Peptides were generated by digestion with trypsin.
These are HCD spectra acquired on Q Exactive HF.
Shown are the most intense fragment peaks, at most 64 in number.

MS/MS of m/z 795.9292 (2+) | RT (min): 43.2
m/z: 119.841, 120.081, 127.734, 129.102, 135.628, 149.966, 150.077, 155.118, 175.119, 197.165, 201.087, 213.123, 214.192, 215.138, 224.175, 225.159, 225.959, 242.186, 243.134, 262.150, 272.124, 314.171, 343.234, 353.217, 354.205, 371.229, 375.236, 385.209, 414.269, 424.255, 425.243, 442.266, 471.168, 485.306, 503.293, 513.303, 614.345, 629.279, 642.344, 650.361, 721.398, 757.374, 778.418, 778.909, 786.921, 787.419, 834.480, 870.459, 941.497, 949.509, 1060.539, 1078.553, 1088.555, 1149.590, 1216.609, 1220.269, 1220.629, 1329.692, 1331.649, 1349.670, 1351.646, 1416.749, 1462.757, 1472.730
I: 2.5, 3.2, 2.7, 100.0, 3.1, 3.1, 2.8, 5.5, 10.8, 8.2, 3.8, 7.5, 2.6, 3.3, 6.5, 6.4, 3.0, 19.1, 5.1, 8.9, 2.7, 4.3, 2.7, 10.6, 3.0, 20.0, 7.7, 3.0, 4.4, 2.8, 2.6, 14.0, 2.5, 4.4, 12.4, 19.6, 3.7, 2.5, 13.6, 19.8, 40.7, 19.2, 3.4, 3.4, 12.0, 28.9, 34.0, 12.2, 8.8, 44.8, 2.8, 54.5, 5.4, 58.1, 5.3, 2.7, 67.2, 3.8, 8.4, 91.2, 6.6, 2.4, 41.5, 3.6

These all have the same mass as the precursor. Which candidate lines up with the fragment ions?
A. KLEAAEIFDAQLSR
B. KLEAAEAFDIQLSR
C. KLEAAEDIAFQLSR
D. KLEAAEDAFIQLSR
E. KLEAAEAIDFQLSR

C - KLEAAEDIAFQLSR. Counting the matched b and y ions gives 19 for A, 19 for B, 25 for C, 21 for D and 21 for E.

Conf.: 99%
Peak labels: 120.081 Imm-F, 175.119 y1, 201.087 int EA, 214.192 a2, 215.138 int LE-CO, 224.175 b2-H2O, 225.159 b2-NH3, 242.186 b2, 243.134 int LE, 262.150 y2, 272.124 int EAA, 314.171 int LEA, 343.234 a3, 353.217 b3-H2O, 354.205 b3-NH3, 371.229 b3, 375.236 y3, 385.209 int LEAA, 414.269 a4, 424.255 b4-H2O, 425.243 b4-NH3, 442.266 b4, 485.306 a5, 503.293 y4, 513.303 b5, 642.344 b6, 650.361 y5, 721.398 y6, 757.374 b7, 786.921 prec-H2O(2+), 787.419 prec-NH3(2+), 834.480 y7, 870.459 b8, 941.497 b9, 949.509 y8, 1060.539 y9-H2O, 1078.553 y9, 1088.555 b10, 1149.590 y10, 1216.609 b11, 1220.629 y11, 1329.692 b12, 1331.649 y12-H2O, 1349.670 y12, 1416.749 b13, 1462.757 y13